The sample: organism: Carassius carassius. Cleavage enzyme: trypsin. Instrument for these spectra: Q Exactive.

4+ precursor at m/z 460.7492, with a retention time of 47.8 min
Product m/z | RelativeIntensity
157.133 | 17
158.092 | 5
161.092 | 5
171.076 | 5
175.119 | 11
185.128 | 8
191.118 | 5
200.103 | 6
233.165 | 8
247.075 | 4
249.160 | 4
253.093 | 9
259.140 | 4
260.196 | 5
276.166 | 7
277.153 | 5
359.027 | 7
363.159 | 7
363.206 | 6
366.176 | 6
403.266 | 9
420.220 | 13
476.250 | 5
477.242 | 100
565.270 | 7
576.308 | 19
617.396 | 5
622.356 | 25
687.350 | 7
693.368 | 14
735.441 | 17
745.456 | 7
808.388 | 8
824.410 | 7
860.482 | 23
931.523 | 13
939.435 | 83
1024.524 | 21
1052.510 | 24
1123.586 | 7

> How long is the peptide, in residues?
Residues: 17.

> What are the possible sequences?
MDKAQIHDIVLVGGSTR
Probability: 99%

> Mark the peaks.
y1-NH3 158.092
y1 175.119
int. AQ 200.103
b2 247.075
int. HD 253.093
y2-NH3 259.140
y2 276.166
int. IHD 366.176
y4 420.220
y5 477.242
y6 576.308
b6 687.350
b7 824.410
b8 939.435
a9 1024.524
b9 1052.510

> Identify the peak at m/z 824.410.
The ion observed at m/z 824.410 is b7. It represents the first 7 residues (MDKAQIH), charge 1+.